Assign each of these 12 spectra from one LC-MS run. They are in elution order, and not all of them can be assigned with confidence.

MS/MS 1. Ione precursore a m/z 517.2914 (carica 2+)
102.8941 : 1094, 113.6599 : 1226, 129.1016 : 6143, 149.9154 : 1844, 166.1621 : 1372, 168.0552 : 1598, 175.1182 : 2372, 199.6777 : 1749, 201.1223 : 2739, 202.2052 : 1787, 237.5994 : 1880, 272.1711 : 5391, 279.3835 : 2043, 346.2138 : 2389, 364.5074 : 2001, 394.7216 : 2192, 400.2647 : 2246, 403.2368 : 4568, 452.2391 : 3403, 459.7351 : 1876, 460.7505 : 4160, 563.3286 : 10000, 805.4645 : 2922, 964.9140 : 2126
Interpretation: LDNKYKPR
Certainty: secure
Chemical formula: C46H76N14O13
Calculated mass: 1032.5716 Da
Mass error: -3.3 ppm
Explained intensity: 61%
Fragment ions: 563.3286 y(4); 272.1711 y(2); 403.2368 y(6)++; 460.7505 y(7)++; 452.2391 y(7)-NH3++; 805.4645 y(6); 201.1223 a(2); 346.2138 y(5)++; 175.1182 y(1); 400.2647 y(3); 394.7216 y(6)-NH3++

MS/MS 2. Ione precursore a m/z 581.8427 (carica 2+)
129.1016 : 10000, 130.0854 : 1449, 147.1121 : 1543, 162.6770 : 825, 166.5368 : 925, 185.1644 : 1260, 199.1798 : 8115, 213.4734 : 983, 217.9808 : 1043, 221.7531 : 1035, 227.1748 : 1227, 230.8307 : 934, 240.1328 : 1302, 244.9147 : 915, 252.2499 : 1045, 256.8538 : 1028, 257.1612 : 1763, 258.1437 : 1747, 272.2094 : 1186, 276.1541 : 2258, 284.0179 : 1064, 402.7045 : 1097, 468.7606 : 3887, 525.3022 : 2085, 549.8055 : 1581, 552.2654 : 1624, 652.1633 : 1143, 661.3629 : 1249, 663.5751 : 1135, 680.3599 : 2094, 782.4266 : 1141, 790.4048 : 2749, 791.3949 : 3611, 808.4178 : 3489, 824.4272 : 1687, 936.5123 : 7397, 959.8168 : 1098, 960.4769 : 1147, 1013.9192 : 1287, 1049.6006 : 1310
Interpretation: IIKQKFEEK
Certainty: secure
Chemical formula: C54H91N13O15
Calculated mass: 1161.6758 Da
Mass error: -4.2 ppm
Explained intensity: 68%
Fragment ions: 129.1016 y(1)-H2O; 199.1798 a(2); 936.5123 y(7); 468.7606 y(7)++; 791.3949 y(6)-NH3; 808.4178 y(6); 790.4048 y(6)-H2O; 276.1541 y(2); 680.3599 y(5); 525.3022 y(8)++; 257.1612 int. KQ; 258.1437 y(2)-H2O; 552.2654 y(4); 147.1121 y(1); 130.0854 y(1)-NH3; 1049.6006 y(8); 227.1748 b(2)

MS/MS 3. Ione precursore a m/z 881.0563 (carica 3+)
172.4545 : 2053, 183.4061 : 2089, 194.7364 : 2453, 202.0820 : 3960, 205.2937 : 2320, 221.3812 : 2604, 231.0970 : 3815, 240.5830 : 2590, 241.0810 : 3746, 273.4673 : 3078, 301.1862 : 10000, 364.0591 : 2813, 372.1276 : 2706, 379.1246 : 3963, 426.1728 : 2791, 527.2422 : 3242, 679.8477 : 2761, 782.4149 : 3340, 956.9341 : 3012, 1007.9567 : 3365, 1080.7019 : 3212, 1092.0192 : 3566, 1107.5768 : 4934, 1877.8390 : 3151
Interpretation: EESNPATYTC[Carbamidomethyl]PM[Oxidation]HPDIHESKPGK
Certainty: uncertain
Fragment ions: 301.1862 y(3); 1107.5768 y(10); 231.0970 a(2); 241.0810 b(2)-H2O; 782.4149 y(7); 956.9341 y(16)++

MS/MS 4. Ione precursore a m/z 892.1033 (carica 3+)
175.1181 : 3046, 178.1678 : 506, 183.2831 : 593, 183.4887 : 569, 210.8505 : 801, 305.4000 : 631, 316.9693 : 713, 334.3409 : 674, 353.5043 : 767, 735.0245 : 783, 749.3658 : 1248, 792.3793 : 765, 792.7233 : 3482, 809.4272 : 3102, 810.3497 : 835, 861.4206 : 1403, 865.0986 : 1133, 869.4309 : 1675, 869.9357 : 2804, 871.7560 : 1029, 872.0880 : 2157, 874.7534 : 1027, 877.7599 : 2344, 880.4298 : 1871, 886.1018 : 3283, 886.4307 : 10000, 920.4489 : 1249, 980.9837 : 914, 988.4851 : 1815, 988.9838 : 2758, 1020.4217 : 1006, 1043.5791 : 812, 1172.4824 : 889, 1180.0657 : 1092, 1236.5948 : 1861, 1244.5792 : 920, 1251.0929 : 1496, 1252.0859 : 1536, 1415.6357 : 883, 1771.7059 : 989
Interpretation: no confident match

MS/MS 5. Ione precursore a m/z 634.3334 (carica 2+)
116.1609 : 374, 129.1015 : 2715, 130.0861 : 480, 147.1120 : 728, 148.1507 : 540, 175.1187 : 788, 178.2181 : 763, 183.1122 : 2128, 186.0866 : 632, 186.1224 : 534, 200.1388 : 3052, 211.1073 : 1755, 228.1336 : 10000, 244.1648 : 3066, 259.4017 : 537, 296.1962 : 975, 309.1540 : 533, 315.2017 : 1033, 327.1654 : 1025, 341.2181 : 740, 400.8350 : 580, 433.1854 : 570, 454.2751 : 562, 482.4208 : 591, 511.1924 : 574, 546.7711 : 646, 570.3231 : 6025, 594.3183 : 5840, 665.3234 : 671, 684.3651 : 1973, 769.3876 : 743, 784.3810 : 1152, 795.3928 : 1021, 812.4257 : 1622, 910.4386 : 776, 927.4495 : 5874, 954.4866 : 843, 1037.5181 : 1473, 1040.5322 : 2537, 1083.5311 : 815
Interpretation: LNIKHEEQEK
Certainty: uncertain
Fragment ions: 228.1336 b(2); 927.4495 y(7); 200.1388 a(2); 129.1015 y(1)-H2O; 1040.5322 y(8); 211.1073 b(2)-NH3; 341.2181 b(3); 147.1120 y(1); 130.0861 y(1)-NH3

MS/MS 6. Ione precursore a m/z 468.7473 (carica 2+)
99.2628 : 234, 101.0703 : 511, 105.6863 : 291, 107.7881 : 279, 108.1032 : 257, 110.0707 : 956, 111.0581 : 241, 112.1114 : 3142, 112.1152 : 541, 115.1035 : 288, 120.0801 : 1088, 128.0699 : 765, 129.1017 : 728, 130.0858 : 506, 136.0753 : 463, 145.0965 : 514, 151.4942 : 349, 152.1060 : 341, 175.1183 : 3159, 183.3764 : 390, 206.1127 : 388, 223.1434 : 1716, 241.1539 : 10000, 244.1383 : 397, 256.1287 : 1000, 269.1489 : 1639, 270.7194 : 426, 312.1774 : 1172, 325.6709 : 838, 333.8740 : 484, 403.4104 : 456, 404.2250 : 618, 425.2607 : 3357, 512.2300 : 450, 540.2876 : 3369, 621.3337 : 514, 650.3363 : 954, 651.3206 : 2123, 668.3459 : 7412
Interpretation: none found

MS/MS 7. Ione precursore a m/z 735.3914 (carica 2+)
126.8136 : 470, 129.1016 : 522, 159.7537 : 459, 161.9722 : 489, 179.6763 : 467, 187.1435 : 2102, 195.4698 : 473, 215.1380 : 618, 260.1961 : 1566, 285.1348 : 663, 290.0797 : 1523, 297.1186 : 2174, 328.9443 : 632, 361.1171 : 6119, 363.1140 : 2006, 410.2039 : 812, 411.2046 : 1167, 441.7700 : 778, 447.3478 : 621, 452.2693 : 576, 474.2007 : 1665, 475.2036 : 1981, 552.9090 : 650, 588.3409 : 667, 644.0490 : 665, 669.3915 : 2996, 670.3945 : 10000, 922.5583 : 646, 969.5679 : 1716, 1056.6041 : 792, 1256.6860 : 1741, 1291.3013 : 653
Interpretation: no peptide assigned

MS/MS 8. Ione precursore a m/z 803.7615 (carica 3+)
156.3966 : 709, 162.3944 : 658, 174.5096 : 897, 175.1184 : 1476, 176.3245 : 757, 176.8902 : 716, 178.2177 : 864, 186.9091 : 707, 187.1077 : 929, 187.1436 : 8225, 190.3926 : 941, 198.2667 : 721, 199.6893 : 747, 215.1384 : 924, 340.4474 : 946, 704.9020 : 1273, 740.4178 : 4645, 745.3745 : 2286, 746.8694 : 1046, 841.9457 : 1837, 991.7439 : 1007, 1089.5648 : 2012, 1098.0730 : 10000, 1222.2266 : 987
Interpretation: TIGGTANLSDAPPRDDKAVELIR
Certainty: uncertain
Fragment ions: 1098.0730 y(21)++; 187.1436 a(2); 740.4178 y(13)++; 1089.5648 y(21)-NH3++; 175.1184 y(1); 704.9020 y(12)++; 215.1384 b(2)

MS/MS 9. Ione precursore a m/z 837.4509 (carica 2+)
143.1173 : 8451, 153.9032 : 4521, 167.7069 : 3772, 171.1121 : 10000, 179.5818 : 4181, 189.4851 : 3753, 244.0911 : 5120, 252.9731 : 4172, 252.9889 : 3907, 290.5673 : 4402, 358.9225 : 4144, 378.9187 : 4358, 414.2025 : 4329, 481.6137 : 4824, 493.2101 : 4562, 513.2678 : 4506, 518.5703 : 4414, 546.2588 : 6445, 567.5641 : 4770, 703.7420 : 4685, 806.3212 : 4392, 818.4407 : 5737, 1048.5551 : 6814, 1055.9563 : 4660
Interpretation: AVVDQINKFINNNGK
Certainty: favoured
Fragment ions: 171.1121 b(2); 143.1173 a(2); 1048.5551 y(9); 546.2588 y(5); 513.2678 b(5)

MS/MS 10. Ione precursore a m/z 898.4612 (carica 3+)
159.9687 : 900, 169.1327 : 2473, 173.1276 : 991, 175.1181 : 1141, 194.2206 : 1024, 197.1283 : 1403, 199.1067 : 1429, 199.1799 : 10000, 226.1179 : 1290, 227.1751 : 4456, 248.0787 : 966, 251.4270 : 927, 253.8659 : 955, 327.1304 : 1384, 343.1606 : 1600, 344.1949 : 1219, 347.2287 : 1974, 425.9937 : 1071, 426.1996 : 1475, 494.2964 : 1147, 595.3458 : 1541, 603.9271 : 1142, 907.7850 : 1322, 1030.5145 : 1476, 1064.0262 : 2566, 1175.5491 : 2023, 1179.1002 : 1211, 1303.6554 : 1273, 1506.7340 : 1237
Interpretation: IIIDNPVFTEFTKDNSTYTFSIK
Certainty: probable
Chemical formula: C125H189N27O39
Calculated mass: 2692.3636 Da
Mass error: -0.7 ppm
Explained intensity: 62%
Fragment ions: 199.1799 a(2); 227.1751 b(2); 169.1327 int. PV-CO; 1175.5491 y(10); 347.2287 y(3); 343.1606 int. IDN; 595.3458 y(5); 426.1996 int. DNPV; 197.1283 int. PV; 327.1304 int. DNP; 1303.6554 y(11); 344.1949 int. PVF; 494.2964 y(4)

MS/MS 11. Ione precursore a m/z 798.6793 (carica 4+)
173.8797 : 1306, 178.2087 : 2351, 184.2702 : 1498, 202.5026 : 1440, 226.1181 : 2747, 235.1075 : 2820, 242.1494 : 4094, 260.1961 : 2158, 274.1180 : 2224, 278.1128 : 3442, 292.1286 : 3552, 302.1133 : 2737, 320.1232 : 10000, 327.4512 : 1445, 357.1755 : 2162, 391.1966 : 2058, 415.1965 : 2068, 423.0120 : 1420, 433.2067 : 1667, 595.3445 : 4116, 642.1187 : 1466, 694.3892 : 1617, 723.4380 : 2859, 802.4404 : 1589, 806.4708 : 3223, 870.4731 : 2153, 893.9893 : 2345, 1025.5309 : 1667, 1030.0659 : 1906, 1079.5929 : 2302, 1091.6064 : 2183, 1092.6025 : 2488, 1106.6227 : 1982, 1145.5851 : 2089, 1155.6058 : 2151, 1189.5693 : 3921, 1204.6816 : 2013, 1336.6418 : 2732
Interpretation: unknown

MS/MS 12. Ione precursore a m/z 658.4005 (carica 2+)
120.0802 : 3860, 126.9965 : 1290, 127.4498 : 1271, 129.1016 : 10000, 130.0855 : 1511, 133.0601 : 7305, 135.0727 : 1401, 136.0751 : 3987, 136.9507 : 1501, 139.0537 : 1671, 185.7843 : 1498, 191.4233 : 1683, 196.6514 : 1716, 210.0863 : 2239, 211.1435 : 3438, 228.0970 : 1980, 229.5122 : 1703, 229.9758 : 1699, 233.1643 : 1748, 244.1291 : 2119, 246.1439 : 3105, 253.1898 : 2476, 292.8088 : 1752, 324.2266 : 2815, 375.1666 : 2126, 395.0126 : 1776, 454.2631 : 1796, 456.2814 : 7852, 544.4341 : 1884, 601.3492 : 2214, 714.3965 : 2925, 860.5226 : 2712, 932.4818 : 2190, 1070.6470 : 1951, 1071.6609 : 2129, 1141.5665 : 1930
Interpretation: GSTFIIKIPLIN
Certainty: favoured
Fragment ions: 456.2814 y(4); 133.0601 y(1); 120.0802 Imm-F; 246.1439 y(2); 324.2266 int. IPL; 860.5226 b(8); 375.1666 b(4)-H2O; 228.0970 b(3)-H2O; 1070.6470 b(10)

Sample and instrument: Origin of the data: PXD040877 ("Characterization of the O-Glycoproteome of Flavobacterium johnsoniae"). Organism of origin: Flavobacterium johnsoniae UW101. Cells fractionated into membrane, soluble and culture fluid; SDS-PAGE, 12 gel bands excised, in-gel trypsin digestion; label-free LC-MS/MS on Orbitrap Fusion Lumos. Recorded for this sample: strain: UW101; extract: SDS-PAGE gel bands, trypsin digest. Digested with trypsin. The data come from Orbitrap Fusion Lumos.